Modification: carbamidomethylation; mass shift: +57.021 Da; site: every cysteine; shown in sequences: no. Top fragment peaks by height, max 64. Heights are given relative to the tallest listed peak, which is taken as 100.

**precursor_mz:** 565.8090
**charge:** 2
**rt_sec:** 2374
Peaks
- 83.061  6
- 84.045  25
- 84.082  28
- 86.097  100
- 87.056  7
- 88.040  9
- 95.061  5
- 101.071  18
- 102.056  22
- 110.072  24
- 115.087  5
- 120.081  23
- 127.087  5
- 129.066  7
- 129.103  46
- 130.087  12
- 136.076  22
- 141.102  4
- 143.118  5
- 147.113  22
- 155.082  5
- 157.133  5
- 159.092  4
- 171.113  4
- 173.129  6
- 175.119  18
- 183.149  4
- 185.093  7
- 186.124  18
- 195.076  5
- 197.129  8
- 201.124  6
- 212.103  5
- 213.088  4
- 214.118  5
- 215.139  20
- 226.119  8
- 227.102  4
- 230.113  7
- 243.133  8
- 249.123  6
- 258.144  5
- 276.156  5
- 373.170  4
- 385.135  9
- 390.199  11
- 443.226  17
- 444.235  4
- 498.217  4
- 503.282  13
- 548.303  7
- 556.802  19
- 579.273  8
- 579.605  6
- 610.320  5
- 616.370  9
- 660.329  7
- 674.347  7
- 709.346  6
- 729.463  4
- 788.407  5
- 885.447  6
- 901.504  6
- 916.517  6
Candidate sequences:
- QTGDLLLNEK (confidence 70%)
- QTGDLLINEK (confidence 25%)
Mass alone cannot separate the I and L versions.
Assigned peaks under the best match:
mz,ion
84.05,imm E-H2O
84.08,imm K-NH3
86.10,imm L/I
87.06,imm N
88.04,imm D
101.07,a1
102.06,imm E
129.10,y1-H2O
130.09,y1-NH3
147.11,y1
212.10,b2-H2O
213.09,b2-NH3
230.11,b2
258.14,y2-H2O
276.16,y2
373.17,y3-NH3
385.14,b4-NH3
390.20,y3
498.22,b5-NH3
503.28,y4
556.80,p-H2O²⁺
610.32,b6-H2O
616.37,y5
729.46,y6
901.50,y8

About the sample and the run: The study's record names Homo sapiens and Mus musculus. Sample conditions: strain: hiPSC-derived induced neurons; material: induced neurons; time: 3 weeks; extract: postsynaptic density fraction. Enzyme: trypsin. The measurements used Q Exactive as the mass spectrometer and HCD for fragmentation.